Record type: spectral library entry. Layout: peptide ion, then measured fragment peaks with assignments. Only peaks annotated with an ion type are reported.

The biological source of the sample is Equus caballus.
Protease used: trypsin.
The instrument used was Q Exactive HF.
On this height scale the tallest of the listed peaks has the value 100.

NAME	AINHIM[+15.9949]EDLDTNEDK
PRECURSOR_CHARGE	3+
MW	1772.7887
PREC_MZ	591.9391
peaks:
1. 130.087 15% (y1-NH3)
2. 147.113 16% (y1)
3. 157.134 100% (a2)
4. 185.129 14% (b2)
5. 262.140 50% (y2)
6. 365.193 30% (internal-INH)
7. 373.172 35% (y3-H2O)
8. 408.236 13% (a4)
9. 436.232 31% (b4)
10. 505.226 14% (y4)
11. 521.321 12% (a5)
12. 549.314 16% (b5)
13. 606.272 38% (y5)
14. 721.301 60% (y6)
15. 834.378 8% (y7)
Confidence in the match: very high